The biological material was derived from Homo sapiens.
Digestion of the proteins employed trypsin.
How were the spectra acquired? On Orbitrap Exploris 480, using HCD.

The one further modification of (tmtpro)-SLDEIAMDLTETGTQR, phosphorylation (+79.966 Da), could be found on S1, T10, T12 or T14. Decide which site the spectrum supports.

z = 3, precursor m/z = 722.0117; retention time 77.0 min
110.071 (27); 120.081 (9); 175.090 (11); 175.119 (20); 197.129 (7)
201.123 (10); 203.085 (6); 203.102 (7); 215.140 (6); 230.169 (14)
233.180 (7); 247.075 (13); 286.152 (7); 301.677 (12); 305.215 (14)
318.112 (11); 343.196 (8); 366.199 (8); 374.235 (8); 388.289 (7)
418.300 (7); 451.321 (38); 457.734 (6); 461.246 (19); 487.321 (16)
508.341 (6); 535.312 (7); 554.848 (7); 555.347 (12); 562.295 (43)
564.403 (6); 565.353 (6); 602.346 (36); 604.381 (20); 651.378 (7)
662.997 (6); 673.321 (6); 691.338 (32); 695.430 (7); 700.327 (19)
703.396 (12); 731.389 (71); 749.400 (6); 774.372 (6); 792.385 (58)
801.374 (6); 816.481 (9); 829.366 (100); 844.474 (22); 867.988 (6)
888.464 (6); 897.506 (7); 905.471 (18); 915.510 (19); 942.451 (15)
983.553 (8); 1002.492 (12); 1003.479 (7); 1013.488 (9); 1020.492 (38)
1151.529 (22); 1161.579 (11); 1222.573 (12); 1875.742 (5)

The modification is located at S1, i.e. (tmtpro)-S(ph)LDEIAMDLTETGTQR. A fit to y(7) at 792.385, b(4) at 829.366 and y(9) at 1020.492 is obtained with S1 and not with T10. The fragment evidence, y(5) at 562.295, y(7) at 792.385 and b(4) at 829.366, agrees with S1 but not with T12. ion(s): y(5) at 562.295, y(7) at 792.385 and b(4) at 829.366 | fits: S1 | does not fit: T14.

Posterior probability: 0.99
Peak annotations: 175.09 -> int. AM-28, 175.12 -> y(1), 197.13 -> int. LT-18, 203.09 -> int. AM, 215.14 -> int. LT, 247.08 -> int. MD, 286.15 -> y(2)-17, 305.22 -> tag ion, 318.11 -> int. AMD, 461.25 -> y(4), 487.32 -> b(2)-98, 562.30 -> y(5), 602.35 -> b(3)-98, 673.32 -> y(6)-18, 691.34 -> y(6), 700.33 -> b(3), 731.39 -> b(4)-98, 774.37 -> y(7)-18, 792.39 -> y(7), 801.37 -> a(4), 829.37 -> b(4), 844.47 -> b(5)-98, 905.47 -> y(8), 915.51 -> b(6)-98, 942.45 -> b(5), 1002.49 -> y(9)-18, 1003.48 -> y(9)-17, 1013.49 -> b(6), 1020.49 -> y(9), 1151.53 -> y(10), 1161.58 -> b(8)-98, 1222.57 -> y(11)